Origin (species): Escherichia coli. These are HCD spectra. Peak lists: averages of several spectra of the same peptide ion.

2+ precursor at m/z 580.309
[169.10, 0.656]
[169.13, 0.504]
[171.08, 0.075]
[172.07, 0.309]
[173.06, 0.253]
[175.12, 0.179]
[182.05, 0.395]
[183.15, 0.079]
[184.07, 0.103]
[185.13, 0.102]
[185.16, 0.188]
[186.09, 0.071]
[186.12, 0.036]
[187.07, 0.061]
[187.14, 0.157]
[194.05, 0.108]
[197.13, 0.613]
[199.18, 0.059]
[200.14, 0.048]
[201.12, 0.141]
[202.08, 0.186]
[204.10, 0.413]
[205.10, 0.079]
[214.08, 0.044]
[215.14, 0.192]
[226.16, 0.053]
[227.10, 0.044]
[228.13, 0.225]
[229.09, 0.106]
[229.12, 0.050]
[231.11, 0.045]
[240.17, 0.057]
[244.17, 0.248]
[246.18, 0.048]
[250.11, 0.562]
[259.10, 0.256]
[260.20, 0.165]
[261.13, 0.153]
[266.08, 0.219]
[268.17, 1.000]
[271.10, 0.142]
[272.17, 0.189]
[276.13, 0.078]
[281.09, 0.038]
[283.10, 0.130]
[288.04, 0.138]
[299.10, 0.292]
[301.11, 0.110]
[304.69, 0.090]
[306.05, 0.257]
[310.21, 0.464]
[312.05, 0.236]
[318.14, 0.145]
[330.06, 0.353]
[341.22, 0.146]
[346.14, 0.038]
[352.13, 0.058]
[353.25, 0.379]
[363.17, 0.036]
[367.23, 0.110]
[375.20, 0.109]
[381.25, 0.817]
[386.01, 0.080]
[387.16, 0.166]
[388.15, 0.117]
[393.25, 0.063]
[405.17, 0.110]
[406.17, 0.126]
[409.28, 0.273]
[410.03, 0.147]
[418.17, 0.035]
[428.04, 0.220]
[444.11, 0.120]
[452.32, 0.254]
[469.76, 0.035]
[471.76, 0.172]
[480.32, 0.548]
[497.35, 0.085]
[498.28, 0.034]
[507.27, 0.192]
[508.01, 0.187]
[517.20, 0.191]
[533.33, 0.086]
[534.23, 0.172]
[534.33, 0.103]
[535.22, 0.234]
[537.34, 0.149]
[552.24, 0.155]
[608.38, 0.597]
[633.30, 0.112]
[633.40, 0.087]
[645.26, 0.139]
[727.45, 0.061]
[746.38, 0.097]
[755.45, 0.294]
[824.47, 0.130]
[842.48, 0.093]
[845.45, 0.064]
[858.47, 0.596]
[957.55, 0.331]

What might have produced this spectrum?
- APVIVQFSNGGA (prob. 0.99)

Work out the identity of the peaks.
204.10  y(3)
318.14  y(4)
405.17  y(5)
552.24  y(6)
169.10  b(2)
268.17  b(3)
381.25  b(4)
480.32  b(5)
608.38  b(6)
755.45  b(7)
842.48  b(8)
186.09  y(3)-H2O
301.11  y(4)-NH3
387.16  y(5)-H2O
388.15  y(5)-NH3
534.23  y(6)-H2O
535.22  y(6)-NH3
824.47  b(8)-H2O
240.17  a(3)
353.25  a(4)
452.32  a(5)
727.45  a(7)
229.09  internal NGG
259.10  internal SNG
310.21  internal PVI
341.22  internal IVQ
363.17  internal QFS
375.20  internal VQF
406.17  internal FSNG
409.28  internal PVIV
537.34  internal PVIVQ
205.10  y(3) 13C

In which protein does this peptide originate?
Fructose-bisphosphate aldolase class 2 (fbaA, P0AB71), residues 55 to 66.